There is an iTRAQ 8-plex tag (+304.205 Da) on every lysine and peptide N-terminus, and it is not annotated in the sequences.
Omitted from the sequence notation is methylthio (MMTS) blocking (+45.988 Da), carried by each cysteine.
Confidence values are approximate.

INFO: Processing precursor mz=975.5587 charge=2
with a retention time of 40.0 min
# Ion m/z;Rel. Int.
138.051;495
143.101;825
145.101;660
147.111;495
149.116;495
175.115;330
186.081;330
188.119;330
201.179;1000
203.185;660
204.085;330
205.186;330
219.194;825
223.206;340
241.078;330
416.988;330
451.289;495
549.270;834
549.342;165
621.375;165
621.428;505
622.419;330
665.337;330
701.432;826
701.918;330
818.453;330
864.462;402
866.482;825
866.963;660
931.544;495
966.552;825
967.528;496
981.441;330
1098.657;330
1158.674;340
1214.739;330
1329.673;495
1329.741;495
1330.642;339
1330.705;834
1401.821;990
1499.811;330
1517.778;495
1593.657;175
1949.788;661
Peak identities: y3 +LGK = 621.428 | y10 = 1401.821 | y10++ = 701.432 | b2 +ED = 549.270 | b4 +LR = 818.453 | b5 +L = 931.544 | b9 = 1329.673 | b9++ = 665.337 | b11 +LG = 1499.811 | parent-H2O++ = 966.552
Top hit: EDLRLPEGDLGK
Posterior probability: 0.90
PTMs: only the fixed ones
Formula: C71[13C]14H144N22[15N]2O27
Theoretical neutral mass: 1949.1043 Da
Matched intensity: 27%
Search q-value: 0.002
Stretches of unproven order: E1-D2, L3-R4, P6-D9, L10-G11

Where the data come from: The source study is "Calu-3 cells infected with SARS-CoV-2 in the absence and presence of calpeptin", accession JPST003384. Source organism: Homo sapiens. The proteins had been digested by trypsin. Mass spectrometer used: TripleTOF 5600.